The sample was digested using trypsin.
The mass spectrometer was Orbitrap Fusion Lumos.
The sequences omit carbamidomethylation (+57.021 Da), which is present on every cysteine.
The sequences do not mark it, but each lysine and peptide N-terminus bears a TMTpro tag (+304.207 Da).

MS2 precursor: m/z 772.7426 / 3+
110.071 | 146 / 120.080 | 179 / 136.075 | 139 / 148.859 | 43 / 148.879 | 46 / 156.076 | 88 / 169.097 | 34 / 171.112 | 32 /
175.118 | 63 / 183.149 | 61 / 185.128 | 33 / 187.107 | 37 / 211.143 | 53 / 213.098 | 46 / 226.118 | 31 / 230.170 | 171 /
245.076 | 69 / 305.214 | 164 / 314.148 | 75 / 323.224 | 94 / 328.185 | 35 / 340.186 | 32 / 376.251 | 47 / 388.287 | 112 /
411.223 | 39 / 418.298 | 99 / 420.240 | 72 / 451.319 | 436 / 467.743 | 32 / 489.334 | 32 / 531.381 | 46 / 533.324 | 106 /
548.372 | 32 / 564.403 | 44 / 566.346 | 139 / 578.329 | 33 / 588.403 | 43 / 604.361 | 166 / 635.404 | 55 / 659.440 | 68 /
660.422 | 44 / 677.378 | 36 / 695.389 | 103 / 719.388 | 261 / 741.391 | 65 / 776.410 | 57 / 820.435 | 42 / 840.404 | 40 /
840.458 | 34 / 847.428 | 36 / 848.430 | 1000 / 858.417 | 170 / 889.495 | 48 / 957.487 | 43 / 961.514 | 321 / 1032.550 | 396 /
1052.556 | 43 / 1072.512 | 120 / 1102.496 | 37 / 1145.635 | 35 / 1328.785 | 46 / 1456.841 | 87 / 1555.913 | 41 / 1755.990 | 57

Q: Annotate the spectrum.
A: 451.319 y1 +K, 566.346 y2 +D, 695.389 y3 +E, 858.417 y4 +M[Dioxidation], 957.487 y5 +V, 1072.512 y6 +D, 420.240 b1 +D, 533.324 b2 +L, 604.361 b3 +A, 719.388 b4 +D, 848.430 b5 +E, 961.514 b6 +L, 1032.550 b7 +A, 1145.635 b8 +L, 677.378 y3-H2O, 840.404 y4-H2O, 820.435 a5, 185.128 internal LA, 245.076 internal DE, 328.185 internal LVD, 305.214 intact tag

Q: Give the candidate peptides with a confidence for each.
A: DLADELALVDVM[Dioxidation]EDK
How sure: high, 90%
Close rivals: -

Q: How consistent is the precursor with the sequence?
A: Calculated m/z 772.7427 implies an error of -0.2 ppm.

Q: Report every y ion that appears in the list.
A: y1, y2, y3, y4, y5 and y6.

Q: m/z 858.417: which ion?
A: m/z 858.417 is due to y4, that is, the last 4 residues (MEDK), charge 1+.

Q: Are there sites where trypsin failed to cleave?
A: No.